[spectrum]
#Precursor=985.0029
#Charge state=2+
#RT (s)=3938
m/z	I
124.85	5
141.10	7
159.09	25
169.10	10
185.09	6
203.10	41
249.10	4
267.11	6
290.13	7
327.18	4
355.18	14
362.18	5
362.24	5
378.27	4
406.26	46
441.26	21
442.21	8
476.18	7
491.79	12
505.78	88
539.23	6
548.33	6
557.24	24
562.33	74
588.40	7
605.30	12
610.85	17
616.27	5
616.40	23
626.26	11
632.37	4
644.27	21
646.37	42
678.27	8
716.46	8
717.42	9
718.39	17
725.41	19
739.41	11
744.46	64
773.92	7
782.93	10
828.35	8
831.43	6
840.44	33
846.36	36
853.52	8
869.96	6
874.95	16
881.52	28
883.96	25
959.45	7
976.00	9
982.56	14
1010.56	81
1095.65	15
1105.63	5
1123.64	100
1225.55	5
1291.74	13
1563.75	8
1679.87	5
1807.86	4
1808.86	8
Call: [+304.2071]-TPLQHELPAWSDSPS (very high)
PTMs: a TMTpro tag on the N-terminus
Molecular formula: C82[13C]7H134N20[15N]2O28
Calculated mass: 1967.9913 Da
Precursor error: -0.1 ppm
Bonds covered: 12 of 14
Taxon: Mus musculus
Observed mass: 1967.991 Da
Cleavage: one end was not made by the enzyme
Order not shown by the fragments: P2-L3, P14-S15
Assignments: y2+ (203.10), y3+ (290.13), y6+ (678.27), y8+ (846.36), y9+ (959.45), y11+ (1225.55), y14+ (1563.75), b1+ (406.26), b3+ (616.40), b4+ (744.46), b5+ (881.52), b6+ (1010.56), b7+ (1123.64), b7++ (562.33), b8++ (610.85), b9+ (1291.74), b9++ (646.37), b10++ (739.41), b11++ (782.93), b12+ (1679.87), b12++ (840.44), b13++ (883.96), y2-H2O+ (185.09), y8-H2O+ (828.35), b7-H2O+ (1105.63), b11-H2O++ (773.92), b12-H2O++ (831.43), b13-H2O++ (874.95), a1+ (378.27), a3+ (588.40), a4+ (716.46), a5+ (853.52), a6+ (982.56), a7+ (1095.65), precursor-H2O++ (976.00), int PA-CO (141.10), int PA (169.10), int HE-H2O (249.10), int HE (267.11), int PAW (355.18), int PAWS (442.21), int WSDS (476.18), int PAWSD (557.24), int PLQHE (605.30), int PAWSDS (644.27), int PLQHEL (718.39), immonium W (159.09)

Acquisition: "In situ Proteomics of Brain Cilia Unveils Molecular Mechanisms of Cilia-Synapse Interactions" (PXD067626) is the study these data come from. Sample source (organism): Mus musculus. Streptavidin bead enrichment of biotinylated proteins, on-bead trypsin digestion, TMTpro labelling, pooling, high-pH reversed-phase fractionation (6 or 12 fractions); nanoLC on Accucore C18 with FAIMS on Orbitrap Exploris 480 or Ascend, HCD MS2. Digestion of the proteins employed trypsin. How were the ions fragmented? By HCD.